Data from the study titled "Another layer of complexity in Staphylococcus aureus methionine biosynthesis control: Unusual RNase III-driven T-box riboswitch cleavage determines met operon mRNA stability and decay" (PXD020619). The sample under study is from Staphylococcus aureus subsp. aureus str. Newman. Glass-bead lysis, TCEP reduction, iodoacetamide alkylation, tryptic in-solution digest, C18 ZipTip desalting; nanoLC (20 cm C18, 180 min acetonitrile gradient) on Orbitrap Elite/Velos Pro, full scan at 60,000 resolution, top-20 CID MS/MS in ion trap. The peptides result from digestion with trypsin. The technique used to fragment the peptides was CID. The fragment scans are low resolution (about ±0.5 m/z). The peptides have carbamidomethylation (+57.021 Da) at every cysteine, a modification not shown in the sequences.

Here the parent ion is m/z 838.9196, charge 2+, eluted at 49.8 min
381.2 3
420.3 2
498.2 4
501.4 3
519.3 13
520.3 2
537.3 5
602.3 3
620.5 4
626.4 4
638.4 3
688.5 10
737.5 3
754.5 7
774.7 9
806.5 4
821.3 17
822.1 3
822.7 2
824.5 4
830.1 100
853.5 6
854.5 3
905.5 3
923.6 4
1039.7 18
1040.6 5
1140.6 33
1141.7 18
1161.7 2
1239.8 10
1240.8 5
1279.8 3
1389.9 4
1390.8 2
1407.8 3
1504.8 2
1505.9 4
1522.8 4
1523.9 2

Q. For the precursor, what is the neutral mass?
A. In daltons, 1675.825, from (m/z − 1.00728) × 2.

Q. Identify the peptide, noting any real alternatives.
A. EGDK(+8.01)VTGEVQQVEDK(+8.01) [99%]

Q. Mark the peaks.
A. y3-H2O 381.2, b4-H2O 420.3, y4 498.2, b5-H2O 519.3, b5 537.3, y5 626.4, b6 638.4, y12 2+ 688.5, y6-NH3 737.5, y6 754.5, y14 2+ 774.7, b8-H2O 806.5, b8 824.5, parent-H2O 2+ 830.1, y7 853.5, y7 13C 854.5, b9-H2O 905.5, b9 923.6, y9 1039.7, y9 13C 1040.6, y10 1140.6, y10 13C 1141.7, b11-H2O 1161.7, y11 1239.8, y11 13C 1240.8, b13-H2O 1389.9, b13 1407.8, b14-H2O 1504.8, b14-NH3 1505.9, b14 1522.8, b14 13C 1523.9

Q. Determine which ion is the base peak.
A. Identity of m/z 830.1: parent-H2O 2+ - the whole peptide after loss of water.

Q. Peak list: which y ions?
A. y4, y5, y6, y7, y9, y10, y11, y12 and y14.

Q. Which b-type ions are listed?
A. b5, b6, b8, b9, b13 and b14.

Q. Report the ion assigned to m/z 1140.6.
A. m/z 1140.6 is identified as y10, representing the last 10 residues (TGEVQQVEDK), charge 1+.